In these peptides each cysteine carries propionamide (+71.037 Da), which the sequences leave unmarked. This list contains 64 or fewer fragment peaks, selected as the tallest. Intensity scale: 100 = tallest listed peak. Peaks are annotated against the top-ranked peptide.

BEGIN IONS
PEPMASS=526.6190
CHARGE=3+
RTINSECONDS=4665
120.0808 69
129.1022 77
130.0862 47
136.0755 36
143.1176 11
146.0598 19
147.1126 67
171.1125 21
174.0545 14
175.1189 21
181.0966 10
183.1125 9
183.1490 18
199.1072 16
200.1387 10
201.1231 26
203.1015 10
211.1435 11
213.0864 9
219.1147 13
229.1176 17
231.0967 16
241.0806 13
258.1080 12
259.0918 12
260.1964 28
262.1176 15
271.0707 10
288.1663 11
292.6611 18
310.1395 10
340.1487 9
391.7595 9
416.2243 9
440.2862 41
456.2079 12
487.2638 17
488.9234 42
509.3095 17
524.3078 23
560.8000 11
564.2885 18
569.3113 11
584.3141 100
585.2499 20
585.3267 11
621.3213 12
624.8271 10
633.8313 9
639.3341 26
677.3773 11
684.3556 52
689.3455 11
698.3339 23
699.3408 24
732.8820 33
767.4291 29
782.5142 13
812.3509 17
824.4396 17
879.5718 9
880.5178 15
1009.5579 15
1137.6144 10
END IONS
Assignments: 129.1022: y1-H2O; 130.0862: y1-NH3; 136.0755: Imm-Y; 147.1126: y1; 183.1490: a2; 211.1435: b2; 260.1964: y2; 456.2079: int(PTEQ); 488.9234: y12+++; 524.3078: y4; 560.8000: y9-NH3++; 569.3113: y9++; 585.2499: int(PTEQE); 621.3213: y5-H2O; 624.8271: y10-H2O++; 633.8313: y10++; 639.3341: y5; 684.3556: y11++; 698.3339: b6; 732.8820: y12++; 767.4291: y6; 880.5178: y7; 1009.5579: y8; 1137.6144: y9
First choice: LPTEQEIKDTYIK (confident, 99%)
Modified residues: none
Elemental formula: C71H116N16O24
Calculated mass: 1576.8348 Da
Precursor error: +0.2 ppm
Share of listed intensity explained: 47%
Residues the ladder does not order: T10-Y11

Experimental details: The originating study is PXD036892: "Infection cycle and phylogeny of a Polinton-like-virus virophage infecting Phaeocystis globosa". The sample: method: Q Exactive HF. Proteins were subjected to digestion with trypsin. The experiment used HCD for fragmentation.